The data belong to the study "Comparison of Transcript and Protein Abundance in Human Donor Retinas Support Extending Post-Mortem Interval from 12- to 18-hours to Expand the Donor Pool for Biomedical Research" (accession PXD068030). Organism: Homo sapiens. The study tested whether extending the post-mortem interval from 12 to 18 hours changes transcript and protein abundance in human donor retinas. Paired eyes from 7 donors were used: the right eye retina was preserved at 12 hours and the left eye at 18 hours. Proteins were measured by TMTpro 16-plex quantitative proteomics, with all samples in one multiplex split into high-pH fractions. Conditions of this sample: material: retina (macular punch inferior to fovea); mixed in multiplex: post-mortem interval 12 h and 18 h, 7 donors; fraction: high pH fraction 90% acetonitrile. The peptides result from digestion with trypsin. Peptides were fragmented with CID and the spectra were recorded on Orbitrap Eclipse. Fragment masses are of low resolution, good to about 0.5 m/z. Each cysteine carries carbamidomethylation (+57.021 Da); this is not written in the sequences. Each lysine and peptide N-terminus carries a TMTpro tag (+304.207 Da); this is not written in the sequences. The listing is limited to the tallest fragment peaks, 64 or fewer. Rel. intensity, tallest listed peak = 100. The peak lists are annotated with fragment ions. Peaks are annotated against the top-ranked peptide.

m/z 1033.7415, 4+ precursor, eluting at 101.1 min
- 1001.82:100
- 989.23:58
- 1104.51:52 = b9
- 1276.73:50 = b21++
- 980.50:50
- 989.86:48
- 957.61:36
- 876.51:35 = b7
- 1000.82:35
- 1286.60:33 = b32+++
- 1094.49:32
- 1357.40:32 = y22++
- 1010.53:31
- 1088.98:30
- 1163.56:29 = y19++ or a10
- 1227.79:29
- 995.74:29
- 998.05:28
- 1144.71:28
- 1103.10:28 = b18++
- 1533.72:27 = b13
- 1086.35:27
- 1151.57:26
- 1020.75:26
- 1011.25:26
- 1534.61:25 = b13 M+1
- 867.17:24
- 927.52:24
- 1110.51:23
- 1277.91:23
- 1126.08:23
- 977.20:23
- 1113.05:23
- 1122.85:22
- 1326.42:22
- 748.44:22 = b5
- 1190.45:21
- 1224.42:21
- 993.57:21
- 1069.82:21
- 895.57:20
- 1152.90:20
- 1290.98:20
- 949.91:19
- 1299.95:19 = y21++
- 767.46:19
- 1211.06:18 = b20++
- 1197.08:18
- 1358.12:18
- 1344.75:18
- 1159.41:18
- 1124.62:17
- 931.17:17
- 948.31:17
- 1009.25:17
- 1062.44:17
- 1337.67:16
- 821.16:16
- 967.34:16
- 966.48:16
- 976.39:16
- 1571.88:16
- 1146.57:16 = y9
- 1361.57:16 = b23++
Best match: EGSGIGAIDSNLDWSHNFTN(+0.98)MLGYTDHQFTELTR
Assignment confidence: 0.35
Competing matches: EGSGIGAIDSNLDWSHN(+0.98)FTNMLGYTDHQFTELTR, 0.25
Too few site-determining ions to place the modification firmly.
Observed mass: 4130.937 Da